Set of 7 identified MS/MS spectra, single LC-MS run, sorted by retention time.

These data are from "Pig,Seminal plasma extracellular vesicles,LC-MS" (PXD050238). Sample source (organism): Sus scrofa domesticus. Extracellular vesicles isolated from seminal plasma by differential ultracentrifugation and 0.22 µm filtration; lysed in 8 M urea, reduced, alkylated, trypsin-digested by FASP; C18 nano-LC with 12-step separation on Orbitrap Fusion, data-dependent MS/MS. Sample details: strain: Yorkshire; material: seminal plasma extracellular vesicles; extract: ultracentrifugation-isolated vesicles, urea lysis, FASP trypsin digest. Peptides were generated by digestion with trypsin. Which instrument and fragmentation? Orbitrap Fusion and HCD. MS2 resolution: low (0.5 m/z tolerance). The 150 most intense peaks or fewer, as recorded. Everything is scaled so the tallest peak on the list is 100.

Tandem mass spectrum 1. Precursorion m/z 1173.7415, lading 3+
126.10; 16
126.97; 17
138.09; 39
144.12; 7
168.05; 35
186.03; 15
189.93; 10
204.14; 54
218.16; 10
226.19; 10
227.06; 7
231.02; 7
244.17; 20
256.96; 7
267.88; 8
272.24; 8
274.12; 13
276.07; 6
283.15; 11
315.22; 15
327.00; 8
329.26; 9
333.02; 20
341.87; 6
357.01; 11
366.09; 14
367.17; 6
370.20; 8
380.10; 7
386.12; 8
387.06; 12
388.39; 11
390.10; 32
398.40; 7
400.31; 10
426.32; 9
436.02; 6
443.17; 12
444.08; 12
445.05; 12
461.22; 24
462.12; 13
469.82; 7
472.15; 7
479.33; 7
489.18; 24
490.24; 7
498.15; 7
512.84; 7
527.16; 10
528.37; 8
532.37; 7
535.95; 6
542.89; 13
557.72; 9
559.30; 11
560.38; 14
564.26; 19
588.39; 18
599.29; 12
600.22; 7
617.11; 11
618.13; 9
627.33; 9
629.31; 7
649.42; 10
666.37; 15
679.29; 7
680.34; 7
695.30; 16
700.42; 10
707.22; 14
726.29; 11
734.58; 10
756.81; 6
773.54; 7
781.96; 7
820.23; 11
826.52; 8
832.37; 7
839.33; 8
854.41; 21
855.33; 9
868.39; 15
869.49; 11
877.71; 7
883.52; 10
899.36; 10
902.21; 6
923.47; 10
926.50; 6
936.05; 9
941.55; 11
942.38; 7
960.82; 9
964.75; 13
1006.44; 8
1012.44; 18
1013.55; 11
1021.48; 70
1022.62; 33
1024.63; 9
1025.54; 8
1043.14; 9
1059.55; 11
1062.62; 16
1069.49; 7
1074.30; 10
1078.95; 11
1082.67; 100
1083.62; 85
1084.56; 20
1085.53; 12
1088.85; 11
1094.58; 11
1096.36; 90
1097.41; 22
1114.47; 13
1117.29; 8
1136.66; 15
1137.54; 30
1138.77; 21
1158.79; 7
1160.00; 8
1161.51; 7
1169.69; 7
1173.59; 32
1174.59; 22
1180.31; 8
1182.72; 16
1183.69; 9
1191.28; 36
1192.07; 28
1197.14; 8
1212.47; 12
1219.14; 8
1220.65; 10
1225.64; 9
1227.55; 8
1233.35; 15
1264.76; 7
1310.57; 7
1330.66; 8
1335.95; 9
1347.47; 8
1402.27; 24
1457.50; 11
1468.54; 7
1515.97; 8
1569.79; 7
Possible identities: {"C(cam)GN(deam)GVVEDDEQC(cam)DC(cam)GSDC(cam)DIHPC(cam)C(cam)DQTC(cam)R": "90%"}
Modified residues: carbamidomethylation on C1, deamidation on N3, carbamidomethylation on C12, carbamidomethylation on C14, carbamidomethylation on C18, carbamidomethylation on C23, carbamidomethylation on C24 and carbamidomethylation on C28; Precursor mass error: +2.5 ppm; Backbone bonds with an ion: 13 of 28; Residues whose order the peaks leave open: C1-N3, D9-C14, G15-I20, P22-C23, Q26-T27, C28-R29
What each peak is: {"168.05": "y2++", "564.26": "y4", "679.29": "y5", "839.33": "y6", "1096.36": "y8", "1233.35": "y9", "1402.27": "y22++", "1515.97": "y24++", "333.02": "b3", "390.10": "b4", "489.18": "b5", "588.39": "b6", "832.37": "b8", "820.23": "b14++", "1212.47": "b21++", "1069.49": "y17-H2O++", "472.15": "b5-NH3", "1347.47": "b12-NH3", "461.22": "a5", "490.24": "b5 iso1", "1097.41": "y8 iso1"}

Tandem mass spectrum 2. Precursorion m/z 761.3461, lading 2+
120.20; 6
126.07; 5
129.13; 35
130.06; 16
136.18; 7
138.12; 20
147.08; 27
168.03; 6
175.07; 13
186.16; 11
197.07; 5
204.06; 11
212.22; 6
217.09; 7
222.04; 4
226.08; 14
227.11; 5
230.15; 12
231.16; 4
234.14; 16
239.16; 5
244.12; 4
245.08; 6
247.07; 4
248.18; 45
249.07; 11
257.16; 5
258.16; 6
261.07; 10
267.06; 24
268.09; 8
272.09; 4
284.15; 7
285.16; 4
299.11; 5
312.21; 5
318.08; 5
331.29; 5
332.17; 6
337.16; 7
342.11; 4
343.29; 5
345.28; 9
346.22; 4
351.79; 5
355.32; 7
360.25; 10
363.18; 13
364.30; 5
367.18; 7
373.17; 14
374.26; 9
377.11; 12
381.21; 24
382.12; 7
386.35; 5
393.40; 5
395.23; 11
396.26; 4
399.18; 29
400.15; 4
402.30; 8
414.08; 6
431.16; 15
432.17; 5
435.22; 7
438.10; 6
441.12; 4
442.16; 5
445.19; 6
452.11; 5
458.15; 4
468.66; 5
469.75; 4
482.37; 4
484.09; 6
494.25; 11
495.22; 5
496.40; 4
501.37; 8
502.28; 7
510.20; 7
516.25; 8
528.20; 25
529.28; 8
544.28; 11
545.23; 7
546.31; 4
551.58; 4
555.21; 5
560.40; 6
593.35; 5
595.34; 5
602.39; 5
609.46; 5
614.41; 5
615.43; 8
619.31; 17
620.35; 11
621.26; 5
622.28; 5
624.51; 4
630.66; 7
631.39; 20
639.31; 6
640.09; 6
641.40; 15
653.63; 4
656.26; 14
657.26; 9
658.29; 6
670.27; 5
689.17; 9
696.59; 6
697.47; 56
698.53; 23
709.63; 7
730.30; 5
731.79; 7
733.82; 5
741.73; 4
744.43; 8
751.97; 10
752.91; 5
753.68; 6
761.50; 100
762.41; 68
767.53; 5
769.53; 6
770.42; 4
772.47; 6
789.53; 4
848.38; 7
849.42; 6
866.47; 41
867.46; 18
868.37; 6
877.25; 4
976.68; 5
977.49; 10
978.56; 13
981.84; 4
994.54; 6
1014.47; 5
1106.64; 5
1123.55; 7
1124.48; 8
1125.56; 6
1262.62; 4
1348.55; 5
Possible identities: {"NFHEQPQFMN(deam)TK": "99%"}
Modified residues: deamidation on N10; Precursor mass error: +3.8 ppm; Backbone bonds with an ion: 8 of 11; Residues whose order the peaks leave open: N1-H3, P6-Q7
What each peak is: {"147.08": "y1", "248.18": "y2", "363.18": "y3", "494.25": "y4", "641.40": "y5", "866.47": "y7", "994.54": "y8", "1123.55": "y9", "399.18": "b3", "528.20": "b4", "656.26": "b5", "129.13": "y1-H2O", "230.15": "y2-H2O", "848.38": "y7-H2O", "244.12": "b2-H2O", "245.08": "b2-NH3", "381.21": "b3-H2O", "510.20": "b4-H2O", "639.31": "b5-NH3", "234.14": "a2", "120.20": "immonium F", "400.15": "b3 iso1", "529.28": "b4 iso1", "867.46": "y7 iso1"}

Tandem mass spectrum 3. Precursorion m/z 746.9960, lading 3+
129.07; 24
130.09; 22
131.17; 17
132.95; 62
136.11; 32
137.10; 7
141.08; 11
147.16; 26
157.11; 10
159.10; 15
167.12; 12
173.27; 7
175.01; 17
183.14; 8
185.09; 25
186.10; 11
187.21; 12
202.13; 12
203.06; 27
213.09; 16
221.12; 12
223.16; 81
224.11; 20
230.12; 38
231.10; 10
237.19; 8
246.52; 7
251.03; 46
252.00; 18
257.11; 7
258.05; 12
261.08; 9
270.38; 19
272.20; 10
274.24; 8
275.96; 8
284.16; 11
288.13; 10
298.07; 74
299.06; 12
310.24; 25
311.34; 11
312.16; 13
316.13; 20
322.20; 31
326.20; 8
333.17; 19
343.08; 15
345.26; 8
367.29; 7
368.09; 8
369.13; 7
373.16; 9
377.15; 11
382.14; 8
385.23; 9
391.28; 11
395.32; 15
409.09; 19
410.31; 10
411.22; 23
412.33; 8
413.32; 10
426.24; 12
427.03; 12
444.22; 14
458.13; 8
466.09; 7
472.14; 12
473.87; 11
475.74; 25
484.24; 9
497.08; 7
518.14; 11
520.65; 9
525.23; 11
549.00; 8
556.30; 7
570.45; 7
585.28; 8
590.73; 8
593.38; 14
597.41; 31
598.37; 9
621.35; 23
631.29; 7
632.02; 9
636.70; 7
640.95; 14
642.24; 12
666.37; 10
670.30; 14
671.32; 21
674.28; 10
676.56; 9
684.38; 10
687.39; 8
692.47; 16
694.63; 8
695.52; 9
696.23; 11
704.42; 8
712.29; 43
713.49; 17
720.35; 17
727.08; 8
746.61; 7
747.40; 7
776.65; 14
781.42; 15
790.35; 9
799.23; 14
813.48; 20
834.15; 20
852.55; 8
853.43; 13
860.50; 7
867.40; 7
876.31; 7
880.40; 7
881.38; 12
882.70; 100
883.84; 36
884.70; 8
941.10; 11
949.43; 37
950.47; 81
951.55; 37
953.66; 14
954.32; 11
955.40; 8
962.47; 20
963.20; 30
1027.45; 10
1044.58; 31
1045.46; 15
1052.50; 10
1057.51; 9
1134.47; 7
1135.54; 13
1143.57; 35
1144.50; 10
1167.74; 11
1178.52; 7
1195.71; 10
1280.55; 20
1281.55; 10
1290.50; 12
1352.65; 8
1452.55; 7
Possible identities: {"DSIC(cam)PDVTAHVC(cam)ATN(deam)GETYK": "95%"}
Modified residues: carbamidomethylation on C4, carbamidomethylation on C12 and deamidation on N15; Precursor mass error: +4.1 ppm; Backbone bonds with an ion: 16 of 19; Residues whose order the peaks leave open: D1-S2, C12-A13, G16-E17
What each peak is: {"147.16": "y1", "310.24": "y2", "411.22": "y3", "597.41": "y5", "712.29": "y6", "813.48": "y7", "1044.58": "y9", "1143.57": "y10", "1280.55": "y11", "640.95": "y11++", "676.56": "y12++", "1452.55": "y13", "727.08": "y13++", "776.65": "y14++", "834.15": "y15++", "882.70": "y16++", "962.47": "y17++", "203.06": "b2", "316.13": "b3", "549.00": "b10++", "1195.71": "b11", "867.40": "y8-NH3", "1027.45": "y9-NH3", "185.09": "b2-H2O", "670.30": "b6-H2O", "288.13": "a3", "860.50": "a8", "136.11": "immonium Y", "412.33": "y3 iso1", "713.49": "y6 iso1", "1045.46": "y9 iso1", "1144.50": "y10 iso1", "1281.55": "y11 iso1"}

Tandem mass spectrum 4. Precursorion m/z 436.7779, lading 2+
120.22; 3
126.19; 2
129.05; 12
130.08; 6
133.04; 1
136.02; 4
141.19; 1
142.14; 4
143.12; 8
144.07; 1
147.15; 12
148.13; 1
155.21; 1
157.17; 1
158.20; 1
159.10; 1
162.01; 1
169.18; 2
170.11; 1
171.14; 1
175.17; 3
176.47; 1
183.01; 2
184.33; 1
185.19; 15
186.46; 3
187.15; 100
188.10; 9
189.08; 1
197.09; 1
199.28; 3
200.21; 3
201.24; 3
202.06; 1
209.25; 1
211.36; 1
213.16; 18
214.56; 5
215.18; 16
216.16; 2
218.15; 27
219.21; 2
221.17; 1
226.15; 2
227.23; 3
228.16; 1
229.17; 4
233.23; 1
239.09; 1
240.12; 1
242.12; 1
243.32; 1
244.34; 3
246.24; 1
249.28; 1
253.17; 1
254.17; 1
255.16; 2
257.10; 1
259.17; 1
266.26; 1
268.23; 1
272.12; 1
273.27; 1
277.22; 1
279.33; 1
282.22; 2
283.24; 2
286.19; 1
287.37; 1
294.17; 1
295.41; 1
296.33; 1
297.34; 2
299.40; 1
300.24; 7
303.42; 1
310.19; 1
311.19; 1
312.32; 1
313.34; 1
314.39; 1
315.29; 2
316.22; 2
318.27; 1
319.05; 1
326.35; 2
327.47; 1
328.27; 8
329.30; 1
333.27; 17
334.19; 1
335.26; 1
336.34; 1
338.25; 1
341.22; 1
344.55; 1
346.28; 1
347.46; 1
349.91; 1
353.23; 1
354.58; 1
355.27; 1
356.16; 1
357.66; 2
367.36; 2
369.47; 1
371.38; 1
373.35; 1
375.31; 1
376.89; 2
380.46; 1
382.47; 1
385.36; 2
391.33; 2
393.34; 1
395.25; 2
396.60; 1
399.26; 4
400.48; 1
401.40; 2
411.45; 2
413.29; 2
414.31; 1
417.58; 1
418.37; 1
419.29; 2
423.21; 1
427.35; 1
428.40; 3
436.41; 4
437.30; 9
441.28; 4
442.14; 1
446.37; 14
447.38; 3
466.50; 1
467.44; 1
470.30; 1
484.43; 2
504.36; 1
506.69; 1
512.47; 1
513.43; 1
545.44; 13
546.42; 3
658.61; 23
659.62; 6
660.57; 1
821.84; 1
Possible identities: {"TLLVLN(deam)AK": "99%"}
Modified residues: deamidation on N6; Precursor mass error: +3.9 ppm; Backbone bonds with an ion: 6 of 7; Residues whose order the peaks leave open: T1-L2
What each peak is: {"147.15": "y1", "218.15": "y2", "333.27": "y3", "446.37": "y4", "545.44": "y5", "658.61": "y6", "215.18": "b2", "328.27": "b3", "200.21": "y2-H2O", "315.29": "y3-H2O", "187.15": "a2", "300.24": "a3", "447.38": "y4 iso1", "546.42": "y5 iso1", "659.62": "y6 iso1"}

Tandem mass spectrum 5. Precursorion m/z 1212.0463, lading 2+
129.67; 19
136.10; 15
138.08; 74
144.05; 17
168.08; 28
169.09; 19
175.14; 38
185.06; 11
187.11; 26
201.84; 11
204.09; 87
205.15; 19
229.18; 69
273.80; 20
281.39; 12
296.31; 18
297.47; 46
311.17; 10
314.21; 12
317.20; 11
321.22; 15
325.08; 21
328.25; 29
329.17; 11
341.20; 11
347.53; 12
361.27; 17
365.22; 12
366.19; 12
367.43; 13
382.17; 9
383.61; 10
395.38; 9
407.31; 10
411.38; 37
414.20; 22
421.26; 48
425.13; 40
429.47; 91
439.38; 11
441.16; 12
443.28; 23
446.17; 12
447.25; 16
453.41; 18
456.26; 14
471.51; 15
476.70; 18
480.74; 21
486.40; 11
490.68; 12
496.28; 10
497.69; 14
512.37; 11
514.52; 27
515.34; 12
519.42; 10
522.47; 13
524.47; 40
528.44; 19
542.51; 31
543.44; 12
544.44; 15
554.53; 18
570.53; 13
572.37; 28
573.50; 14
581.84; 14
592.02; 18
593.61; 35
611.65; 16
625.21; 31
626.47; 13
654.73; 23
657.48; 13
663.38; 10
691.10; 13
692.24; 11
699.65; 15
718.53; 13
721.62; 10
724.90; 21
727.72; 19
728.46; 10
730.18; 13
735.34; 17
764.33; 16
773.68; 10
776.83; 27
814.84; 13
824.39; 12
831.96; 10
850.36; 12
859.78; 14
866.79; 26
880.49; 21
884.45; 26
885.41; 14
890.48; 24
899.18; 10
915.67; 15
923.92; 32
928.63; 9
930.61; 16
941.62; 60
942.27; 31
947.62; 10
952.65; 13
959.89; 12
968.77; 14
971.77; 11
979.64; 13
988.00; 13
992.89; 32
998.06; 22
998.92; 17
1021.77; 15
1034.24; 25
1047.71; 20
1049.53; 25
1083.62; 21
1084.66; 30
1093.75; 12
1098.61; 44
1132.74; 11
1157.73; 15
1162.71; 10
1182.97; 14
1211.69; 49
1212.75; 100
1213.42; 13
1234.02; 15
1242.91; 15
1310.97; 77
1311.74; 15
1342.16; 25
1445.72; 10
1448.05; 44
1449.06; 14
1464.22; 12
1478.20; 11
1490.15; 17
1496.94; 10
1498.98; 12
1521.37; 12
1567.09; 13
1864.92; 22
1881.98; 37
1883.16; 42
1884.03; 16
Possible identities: {"VEVTLPSSYHGAVC(cam)GLC(cam)GN(deam)MDR": "95%"}
Modified residues: carbamidomethylation on C14, carbamidomethylation on C17 and deamidation on N19; Precursor mass error: +2.7 ppm; Backbone bonds with an ion: 11 of 21; Residues whose order the peaks leave open: P6-Y9, G11-V13, C14-C17, G18-N19, M20-D21
What each peak is: {"175.14": "y1", "421.26": "y3", "593.61": "y5", "1083.62": "y9", "1310.97": "y12", "1448.05": "y13", "1881.98": "y17", "941.62": "y17++", "1162.71": "y21++", "229.18": "b2", "328.25": "b3", "429.47": "b4", "542.51": "b5", "519.42": "y4-NH3", "411.38": "b4-H2O", "524.47": "b5-H2O", "514.52": "a5", "611.65": "a6", "136.10": "immonium Y", "543.44": "b5 iso1", "1449.06": "y13 iso1", "1883.16": "y17 iso1"}

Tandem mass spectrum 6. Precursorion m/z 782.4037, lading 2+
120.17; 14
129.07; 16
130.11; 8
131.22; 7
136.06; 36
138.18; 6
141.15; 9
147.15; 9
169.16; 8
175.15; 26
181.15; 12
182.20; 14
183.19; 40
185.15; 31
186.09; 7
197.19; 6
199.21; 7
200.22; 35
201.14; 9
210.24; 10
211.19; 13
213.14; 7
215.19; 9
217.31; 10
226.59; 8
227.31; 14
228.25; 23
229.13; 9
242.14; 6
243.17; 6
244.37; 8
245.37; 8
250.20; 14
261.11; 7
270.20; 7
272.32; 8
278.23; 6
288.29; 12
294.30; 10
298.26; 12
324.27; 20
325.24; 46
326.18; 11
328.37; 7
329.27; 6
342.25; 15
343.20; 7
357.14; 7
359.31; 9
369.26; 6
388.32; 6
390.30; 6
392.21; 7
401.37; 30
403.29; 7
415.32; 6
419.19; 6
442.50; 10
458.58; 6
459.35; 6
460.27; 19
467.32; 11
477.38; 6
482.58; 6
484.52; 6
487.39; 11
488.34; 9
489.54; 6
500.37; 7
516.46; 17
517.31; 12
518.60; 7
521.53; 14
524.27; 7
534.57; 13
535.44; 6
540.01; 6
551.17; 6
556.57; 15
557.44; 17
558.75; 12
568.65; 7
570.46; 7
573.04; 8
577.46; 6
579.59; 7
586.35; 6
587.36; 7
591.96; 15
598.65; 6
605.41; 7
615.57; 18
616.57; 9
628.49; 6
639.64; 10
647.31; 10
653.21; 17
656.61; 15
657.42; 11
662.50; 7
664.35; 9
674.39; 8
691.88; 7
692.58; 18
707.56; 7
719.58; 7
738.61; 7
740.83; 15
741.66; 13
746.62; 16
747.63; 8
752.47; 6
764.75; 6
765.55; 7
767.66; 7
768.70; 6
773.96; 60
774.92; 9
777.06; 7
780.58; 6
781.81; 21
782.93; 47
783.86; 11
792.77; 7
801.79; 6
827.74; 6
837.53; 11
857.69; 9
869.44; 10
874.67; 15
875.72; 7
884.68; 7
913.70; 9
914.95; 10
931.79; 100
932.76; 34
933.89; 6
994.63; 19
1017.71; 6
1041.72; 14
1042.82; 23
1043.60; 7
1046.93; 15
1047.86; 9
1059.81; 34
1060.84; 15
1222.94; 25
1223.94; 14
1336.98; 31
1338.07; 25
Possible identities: {"QVNYQGQMVN(deam)LIR": "99%"}
Modified residues: deamidation on N10; Precursor mass error: +3.4 ppm; Backbone bonds with an ion: 11 of 12; Residues whose order the peaks leave open: Q1-V2
What each peak is: {"175.15": "y1", "288.29": "y2", "401.37": "y3", "516.46": "y4", "615.57": "y5", "746.62": "y6", "874.67": "y7", "931.79": "y8", "1059.81": "y9", "1222.94": "y10", "1336.98": "y11", "228.25": "b2", "342.25": "b3", "210.24": "b2-H2O", "211.19": "b2-NH3", "324.27": "b3-H2O", "325.24": "b3-NH3", "487.39": "b4-H2O", "200.22": "a2", "477.38": "a4", "605.41": "a5", "662.50": "a6", "136.06": "immonium Y", "747.63": "y6 iso1", "875.72": "y7 iso1", "932.76": "y8 iso1", "1060.84": "y9 iso1", "1223.94": "y10 iso1", "1338.07": "y11 iso1"}

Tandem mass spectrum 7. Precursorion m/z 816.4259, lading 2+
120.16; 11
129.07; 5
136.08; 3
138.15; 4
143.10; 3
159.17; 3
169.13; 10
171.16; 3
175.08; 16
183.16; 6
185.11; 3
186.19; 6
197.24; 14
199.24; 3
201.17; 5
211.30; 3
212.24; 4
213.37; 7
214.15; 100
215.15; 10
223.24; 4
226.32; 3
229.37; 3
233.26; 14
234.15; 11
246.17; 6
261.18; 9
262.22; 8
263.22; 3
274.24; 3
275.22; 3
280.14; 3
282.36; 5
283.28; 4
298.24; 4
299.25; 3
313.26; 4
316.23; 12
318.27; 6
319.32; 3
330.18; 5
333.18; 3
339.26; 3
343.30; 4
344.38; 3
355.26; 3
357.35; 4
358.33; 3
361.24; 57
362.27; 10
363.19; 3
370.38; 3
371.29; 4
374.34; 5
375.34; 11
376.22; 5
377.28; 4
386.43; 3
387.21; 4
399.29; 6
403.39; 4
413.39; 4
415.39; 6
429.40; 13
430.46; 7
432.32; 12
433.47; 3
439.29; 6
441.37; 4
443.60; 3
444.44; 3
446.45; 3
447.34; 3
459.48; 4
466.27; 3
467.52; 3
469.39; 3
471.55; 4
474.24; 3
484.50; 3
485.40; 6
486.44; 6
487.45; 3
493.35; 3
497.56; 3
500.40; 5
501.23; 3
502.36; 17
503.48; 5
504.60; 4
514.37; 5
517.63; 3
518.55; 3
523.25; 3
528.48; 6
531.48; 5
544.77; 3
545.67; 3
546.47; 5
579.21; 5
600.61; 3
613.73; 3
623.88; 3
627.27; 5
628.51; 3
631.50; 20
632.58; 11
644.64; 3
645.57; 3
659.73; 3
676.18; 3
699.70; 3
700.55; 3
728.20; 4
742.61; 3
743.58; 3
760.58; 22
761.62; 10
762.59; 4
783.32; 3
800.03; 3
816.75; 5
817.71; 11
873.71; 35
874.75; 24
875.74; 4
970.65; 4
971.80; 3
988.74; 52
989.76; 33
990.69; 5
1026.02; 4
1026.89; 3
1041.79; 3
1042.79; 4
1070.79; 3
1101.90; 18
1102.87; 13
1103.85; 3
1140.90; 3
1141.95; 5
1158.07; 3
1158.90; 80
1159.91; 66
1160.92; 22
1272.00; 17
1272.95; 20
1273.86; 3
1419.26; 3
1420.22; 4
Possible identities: {"VNFLGLN(deam)LEEQQAR": "98%"}
Modified residues: deamidation on N7; Precursor mass error: +3.5 ppm; Backbone bonds with an ion: 11 of 13; Residues whose order the peaks leave open: V1-N2, Q12-A13
What each peak is: {"175.08": "y1", "374.34": "y3", "502.36": "y4", "631.50": "y5", "760.58": "y6", "873.71": "y7", "988.74": "y8", "1101.90": "y9", "1158.90": "y10", "1272.00": "y11", "214.15": "b2", "361.24": "b3", "531.48": "b5", "644.64": "b6", "229.37": "y2-NH3", "484.50": "y4-H2O", "970.65": "y8-H2O", "197.24": "b2-NH3", "343.30": "b3-H2O", "514.37": "b5-NH3", "446.45": "a4", "120.16": "immonium F", "362.27": "b3 iso1", "632.58": "y5 iso1", "761.62": "y6 iso1", "874.75": "y7 iso1", "989.76": "y8 iso1", "1102.87": "y9 iso1", "1159.91": "y10 iso1"}